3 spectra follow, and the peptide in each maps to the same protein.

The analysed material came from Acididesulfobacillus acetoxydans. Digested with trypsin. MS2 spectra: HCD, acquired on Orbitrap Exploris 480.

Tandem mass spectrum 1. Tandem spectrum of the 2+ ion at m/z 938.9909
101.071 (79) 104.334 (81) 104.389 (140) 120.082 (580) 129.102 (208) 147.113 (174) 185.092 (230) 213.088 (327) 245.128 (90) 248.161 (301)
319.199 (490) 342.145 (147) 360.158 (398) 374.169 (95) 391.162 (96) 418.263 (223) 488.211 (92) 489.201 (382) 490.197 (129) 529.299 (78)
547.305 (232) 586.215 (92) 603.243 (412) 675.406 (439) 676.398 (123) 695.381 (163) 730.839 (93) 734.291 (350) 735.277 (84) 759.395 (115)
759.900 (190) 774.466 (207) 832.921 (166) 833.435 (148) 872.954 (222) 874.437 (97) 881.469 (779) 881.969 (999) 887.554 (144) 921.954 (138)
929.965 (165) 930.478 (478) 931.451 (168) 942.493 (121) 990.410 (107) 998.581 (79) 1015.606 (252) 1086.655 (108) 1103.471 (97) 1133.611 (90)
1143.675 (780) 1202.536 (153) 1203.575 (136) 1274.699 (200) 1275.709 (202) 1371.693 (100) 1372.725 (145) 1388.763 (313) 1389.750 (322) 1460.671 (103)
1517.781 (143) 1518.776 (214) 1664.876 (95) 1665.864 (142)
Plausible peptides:
1. DPFENMGAQLVKEVATK: 0.90
Ion assignments: {"147.113": "y1", "248.161": "y2", "319.199": "y3", "418.263": "y4", "547.305": "y5", "675.406": "y6", "774.466": "y7", "887.554": "y8", "1015.606": "y9", "1086.655": "y10", "1143.675": "y11", "1274.699": "y12", "1388.763": "y13", "1517.781": "y14", "759.395": "y14++", "1664.876": "y15", "881.469": "y16++", "213.088": "b2", "360.158": "b3", "489.201": "b4", "603.243": "b5", "734.291": "b6", "990.410": "b9", "1103.471": "b10", "1202.536": "b11", "129.102": "y1-H2O", "529.299": "y5-H2O", "998.581": "y9-NH3", "872.954": "y16-NH3++", "342.145": "b3-H2O", "586.215": "b5-NH3", "185.092": "a2", "929.965": "precursor-H2O++", "930.478": "precursor-NH3++", "245.128": "int PF", "391.162": "int FEN", "101.071": "immonium Q", "120.082": "immonium F", "759.900": "y14++ iso1", "881.969": "y16++ iso1", "1275.709": "y12 iso1", "1518.776": "y14 iso1"}

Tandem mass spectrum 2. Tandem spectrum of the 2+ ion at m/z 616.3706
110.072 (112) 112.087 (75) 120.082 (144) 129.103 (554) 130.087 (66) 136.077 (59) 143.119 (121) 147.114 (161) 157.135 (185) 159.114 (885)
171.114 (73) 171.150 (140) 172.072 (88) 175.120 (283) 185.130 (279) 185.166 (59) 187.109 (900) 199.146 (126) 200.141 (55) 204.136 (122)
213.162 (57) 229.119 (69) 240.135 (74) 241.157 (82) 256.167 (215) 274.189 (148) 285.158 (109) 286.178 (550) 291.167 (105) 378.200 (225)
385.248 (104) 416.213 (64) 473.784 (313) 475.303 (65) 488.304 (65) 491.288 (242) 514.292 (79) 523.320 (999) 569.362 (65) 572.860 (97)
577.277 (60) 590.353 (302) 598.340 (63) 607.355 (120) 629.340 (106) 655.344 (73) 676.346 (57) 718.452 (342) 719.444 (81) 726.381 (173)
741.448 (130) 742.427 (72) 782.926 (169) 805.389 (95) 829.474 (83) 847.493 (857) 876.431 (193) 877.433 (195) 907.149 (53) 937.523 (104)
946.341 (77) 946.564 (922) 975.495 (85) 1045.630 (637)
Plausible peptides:
1. SVVVEKVLSSGK: 0.99
Ion assignments: {"147.114": "y1", "204.136": "y2", "291.167": "y3", "378.200": "y4", "491.288": "y5", "590.353": "y6", "718.452": "y7", "847.493": "y8", "946.564": "y9", "473.784": "y9++", "1045.630": "y10", "523.320": "y10++", "572.860": "y11++", "187.109": "b2", "286.178": "b3", "385.248": "b4", "514.292": "b5", "741.448": "b7", "129.103": "y1-H2O", "130.087": "y1-NH3", "829.474": "y8-H2O", "159.114": "a2", "607.355": "precursor-H2O++", "171.150": "int VV-CO", "185.166": "int VL-CO", "199.146": "int VV", "213.162": "int VL", "229.119": "int VE"}

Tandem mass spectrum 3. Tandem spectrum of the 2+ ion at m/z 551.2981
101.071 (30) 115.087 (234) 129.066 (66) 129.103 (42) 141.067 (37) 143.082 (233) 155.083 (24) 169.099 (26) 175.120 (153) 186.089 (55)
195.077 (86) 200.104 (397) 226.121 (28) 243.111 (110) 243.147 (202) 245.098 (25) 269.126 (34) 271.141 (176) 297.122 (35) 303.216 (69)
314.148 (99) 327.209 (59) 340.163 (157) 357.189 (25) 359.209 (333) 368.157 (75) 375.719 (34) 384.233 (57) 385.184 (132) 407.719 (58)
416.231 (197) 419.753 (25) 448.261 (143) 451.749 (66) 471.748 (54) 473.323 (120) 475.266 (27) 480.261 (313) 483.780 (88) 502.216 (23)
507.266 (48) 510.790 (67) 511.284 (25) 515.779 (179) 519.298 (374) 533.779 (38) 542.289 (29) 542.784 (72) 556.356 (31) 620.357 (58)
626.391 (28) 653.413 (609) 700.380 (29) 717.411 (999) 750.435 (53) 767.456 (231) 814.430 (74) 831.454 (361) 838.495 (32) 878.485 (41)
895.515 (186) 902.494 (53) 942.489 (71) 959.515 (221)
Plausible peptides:
1. AAGANPM(+15.99)GIKR: 0.99
Ion assignments: {"175.120": "y1", "303.216": "y2", "473.323": "y4", "620.357": "y5", "717.411": "y6", "359.209": "y6++", "831.454": "y7", "416.231": "y7++", "902.494": "y8", "451.749": "y8++", "959.515": "y9", "480.261": "y9++", "515.779": "y10++", "143.082": "b2", "200.104": "b3", "271.141": "b4", "385.184": "b5", "556.356": "y5-CH4SO", "653.413": "y6-CH4SO", "700.380": "y6-NH3", "327.209": "y6-CH4SO++", "767.456": "y7-CH4SO", "814.430": "y7-NH3", "384.233": "y7-CH4SO++", "407.719": "y7-NH3++", "838.495": "y8-CH4SO", "419.753": "y8-CH4SO++", "895.515": "y9-CH4SO", "942.489": "y9-NH3", "448.261": "y9-CH4SO++", "471.748": "y9-NH3++", "483.780": "y10-CH4SO++", "507.266": "y10-NH3++", "368.157": "b5-NH3", "115.087": "a2", "243.147": "a4", "357.189": "a5", "519.298": "precursor-CH4SO++", "542.289": "precursor-H2O++", "542.784": "precursor-NH3++", "101.071": "int AG-CO", "129.066": "int AG", "186.089": "int AN", "243.111": "int GAN", "245.098": "int PM(+15.99)", "314.148": "int AGAN", "340.163": "int GANP"}

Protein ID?
Chaperonin GroEL (groEL, A0A8S0XW11).

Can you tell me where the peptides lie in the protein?
DPFENMGAQLVKEVATK (63-79), AAGANPMGIKR (107-117), SVVVEKVLSSGK (460-471).

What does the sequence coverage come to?
40 of 546 amino acid residues (7%).